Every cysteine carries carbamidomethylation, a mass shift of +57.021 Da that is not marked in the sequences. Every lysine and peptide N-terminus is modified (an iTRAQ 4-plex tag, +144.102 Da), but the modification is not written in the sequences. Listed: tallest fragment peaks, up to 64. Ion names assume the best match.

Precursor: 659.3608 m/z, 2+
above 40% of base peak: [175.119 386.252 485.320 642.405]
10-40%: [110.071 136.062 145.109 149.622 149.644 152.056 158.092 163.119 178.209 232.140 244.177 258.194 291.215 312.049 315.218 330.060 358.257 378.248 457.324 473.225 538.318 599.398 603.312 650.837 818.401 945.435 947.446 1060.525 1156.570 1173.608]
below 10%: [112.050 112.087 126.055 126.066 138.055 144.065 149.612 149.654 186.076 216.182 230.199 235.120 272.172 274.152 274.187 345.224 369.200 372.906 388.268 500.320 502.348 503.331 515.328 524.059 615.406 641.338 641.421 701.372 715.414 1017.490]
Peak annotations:
| m/z | ion |
|---|---|
| 175.119 | y1 +R |
| 232.140 | y2 +G |
| 369.200 | y3 +H |
| 603.312 | y5 +PH |
| 818.401 | y7 +SQ |
| 947.446 | y8 +E |
| 1060.525 | y9 +L |
| 258.194 | b1 +I |
| 500.320 | b3 +LE |
| 715.414 | b5 +SQ |
| 158.092 | y1-NH3 |
| 230.199 | a1 |
| 110.071 | imm. H |
| 112.087 | imm. R-NH3 |
| 145.109 | tag ion |
Candidate peptides:
* ILESQPHHGR, 99%
Modified residues: only the fixed ones | Calculated monoisotopic mass: 1316.7071 Da | Error: -0.1 ppm | Intensity explained: 29% | Organism: Mus musculus | Measured neutral mass: 1316.707 Da | Residues the ladder does not order: S4-Q5, P6-H7

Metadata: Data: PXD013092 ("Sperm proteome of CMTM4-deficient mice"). This one is from Mus musculus. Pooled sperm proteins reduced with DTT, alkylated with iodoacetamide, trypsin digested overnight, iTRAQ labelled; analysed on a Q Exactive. Experimental condition: material: sperm; itraq mix: Cmtm4 knockout and wild type. Peptides were produced with trypsin as the protease. MS used: Q Exactive.